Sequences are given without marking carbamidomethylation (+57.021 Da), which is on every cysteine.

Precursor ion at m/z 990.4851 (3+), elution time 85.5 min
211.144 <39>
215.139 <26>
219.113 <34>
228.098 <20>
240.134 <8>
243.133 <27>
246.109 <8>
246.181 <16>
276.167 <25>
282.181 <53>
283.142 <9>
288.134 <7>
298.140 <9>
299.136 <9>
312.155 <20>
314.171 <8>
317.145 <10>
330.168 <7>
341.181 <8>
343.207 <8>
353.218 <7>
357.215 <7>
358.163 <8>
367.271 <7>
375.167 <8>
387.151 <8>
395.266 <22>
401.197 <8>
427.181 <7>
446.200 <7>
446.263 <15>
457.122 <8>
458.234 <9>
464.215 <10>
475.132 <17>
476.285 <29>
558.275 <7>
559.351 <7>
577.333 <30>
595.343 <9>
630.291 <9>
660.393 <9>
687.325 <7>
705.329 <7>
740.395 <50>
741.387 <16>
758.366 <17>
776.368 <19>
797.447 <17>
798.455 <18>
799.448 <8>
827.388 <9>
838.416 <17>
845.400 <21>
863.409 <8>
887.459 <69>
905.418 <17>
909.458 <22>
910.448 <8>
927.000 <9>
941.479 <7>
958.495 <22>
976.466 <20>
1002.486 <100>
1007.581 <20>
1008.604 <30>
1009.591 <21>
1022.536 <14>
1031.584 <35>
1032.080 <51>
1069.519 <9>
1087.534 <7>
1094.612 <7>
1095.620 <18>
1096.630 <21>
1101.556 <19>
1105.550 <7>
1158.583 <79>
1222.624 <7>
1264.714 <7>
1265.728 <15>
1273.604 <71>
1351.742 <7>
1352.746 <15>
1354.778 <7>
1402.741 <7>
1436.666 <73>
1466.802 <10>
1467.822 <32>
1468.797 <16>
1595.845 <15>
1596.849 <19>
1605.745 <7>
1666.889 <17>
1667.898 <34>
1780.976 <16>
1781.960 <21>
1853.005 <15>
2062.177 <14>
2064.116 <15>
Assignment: TISSSTQASIELDSLYDGVDFYTSITR
Probability: 50%
Close rivals: TLSSSTQASIEIDSLYDGVDFYTSITR 50%
Observed mass: 2968.433 Da
Assignments under the best match: b2 (215.139) | y2 (276.167) | internal STQ-H2O (299.136) | internal SIE-H2O (312.155) | internal STQ (317.145) | internal SIE (330.168) | internal ELD (358.163) | internal DGVD (387.151) | y4 (476.285) | y5 (577.333) | b7-H2O (687.325) | b7 (705.329) | y6 (740.395) | b8-H2O (758.366) | b8 (776.368) | b9-H2O (845.400) | b9 (863.409) | y7 (887.459) | b10-H2O (958.495) | y8 (1002.486) | b11-H2O (1087.534) | y9 (1101.556) | b11 (1105.550) | y10 (1158.583) | y11 (1273.604) | y12 (1436.666)
Further peaks fit a co-eluting peptide: AFSSALESIPLALAENSGLSPIHTLAEVK [z=3] - b2 (219.113) | y2 (246.181) | y4 (446.263) | b5 (464.215) | y6 (660.393) | y7 (797.447) | y9 (1007.581) | y10 (1094.612)

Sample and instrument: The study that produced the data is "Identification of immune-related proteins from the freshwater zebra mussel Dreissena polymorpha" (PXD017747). The biological source of the sample is Dreissena polymorpha. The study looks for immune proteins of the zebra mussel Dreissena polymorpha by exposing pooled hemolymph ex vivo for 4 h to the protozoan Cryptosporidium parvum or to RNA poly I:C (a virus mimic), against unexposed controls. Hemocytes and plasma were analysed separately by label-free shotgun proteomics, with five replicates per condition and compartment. Protein digestion was performed with trypsin. Acquisition instrument: Q Exactive HF.